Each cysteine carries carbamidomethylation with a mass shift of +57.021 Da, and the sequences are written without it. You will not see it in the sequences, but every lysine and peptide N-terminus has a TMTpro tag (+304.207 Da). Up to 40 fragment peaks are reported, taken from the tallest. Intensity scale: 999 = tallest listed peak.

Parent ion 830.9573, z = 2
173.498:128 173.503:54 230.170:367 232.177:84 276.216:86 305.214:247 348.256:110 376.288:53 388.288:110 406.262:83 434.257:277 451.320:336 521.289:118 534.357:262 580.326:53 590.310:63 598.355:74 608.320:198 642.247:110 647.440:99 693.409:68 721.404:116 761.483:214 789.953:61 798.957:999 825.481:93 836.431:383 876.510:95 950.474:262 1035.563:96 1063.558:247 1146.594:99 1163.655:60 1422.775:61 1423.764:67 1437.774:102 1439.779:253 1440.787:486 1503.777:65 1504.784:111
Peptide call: ESSIDNLM[Oxidation]K (prob. 0.99)
Modifications: oxidation on M8
Formula: C58[13C]14H123N13[15N]4O24S
Calculated mass: 1659.8999 Da
Cleavages seen: 8 of 8
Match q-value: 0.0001
Source protein: Protein S100-A5 (S100a5, P63083)
Protein positions: 50-58
Species: Rattus norvegicus
Observed mass: 1659.900 Da
Peak labels: 305.214 intact tag, 406.262 a1+, 434.257 b1+, 451.320 y1+, 521.289 b2+, 534.357 y2-CH4SO+, 580.326 a3+, 590.310 b3-H2O+, 598.355 y2+, 608.320 b3+, 647.440 y3-CH4SO+, 693.409 a4+, 721.404 b4+, 761.483 y4-CH4SO+, 798.957 prec-CH4SO++, 825.481 y4+, 836.431 b5+, 876.510 y5-CH4SO+, 950.474 b6+, 1035.563 a7+, 1063.558 b7+, 1146.594 b8-CH4SO+, 1163.655 y8-CH4SO+

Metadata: The sample comes from Rattus norvegicus. Sample conditions: material: whole brain. The protease used was trypsin. Which instrument and fragmentation? Orbitrap Fusion and HCD.